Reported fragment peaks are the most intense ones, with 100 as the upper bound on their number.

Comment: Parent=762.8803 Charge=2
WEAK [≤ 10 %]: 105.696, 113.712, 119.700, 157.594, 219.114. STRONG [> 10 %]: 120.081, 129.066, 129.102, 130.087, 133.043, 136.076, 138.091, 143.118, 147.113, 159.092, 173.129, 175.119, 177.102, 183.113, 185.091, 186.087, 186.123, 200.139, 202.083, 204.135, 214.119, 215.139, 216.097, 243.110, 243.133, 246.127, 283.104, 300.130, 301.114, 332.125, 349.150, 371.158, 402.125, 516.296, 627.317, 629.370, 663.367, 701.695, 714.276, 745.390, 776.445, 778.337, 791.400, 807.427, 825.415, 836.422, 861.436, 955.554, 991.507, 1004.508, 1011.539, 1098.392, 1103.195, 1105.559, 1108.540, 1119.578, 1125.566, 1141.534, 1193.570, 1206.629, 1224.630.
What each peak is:
120.081,immonium F
175.119,y1
202.083,b2
332.125,b3-NH3
349.150,b3
516.296,y4
629.370,y5
776.445,y6
1004.508,y8
1105.559,y9
Proposed peptide: SNFATNNFILNNR
Confidence: secure
Modifications: none | Elemental formula: C66H101N21O21 | Monoisotopic mass: 1523.7481 Da | Mass error: -1.3 ppm | Intensity explained: 20% | Bond coverage: 8 of 12 | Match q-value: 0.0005 | Protein: ATP-binding protein (Fjoh_4097, A5FCF9) | Residues: 603-615 | Organism: Flavobacterium johnsoniae | Neutral mass: 1523.746 Da | Order taken from the database: S1-N2, L10-N12

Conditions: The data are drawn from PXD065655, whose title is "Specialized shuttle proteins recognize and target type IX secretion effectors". Sample: Flavobacterium johnsoniae. Conditions of this sample: strain: CJ1827 (streptomycin-resistant derivative of ATCC 17061); material: cell lysate; medium: Casitone Yeast Extract (CYE); extract: anti-GFP co-immunoprecipitation after DSSO cross-linking. The peptides result from digestion with trypsin. Spectra were acquired on Q Exactive Plus. Fragment peaks have been charge-reduced to 1+ wherever their charge could be determined.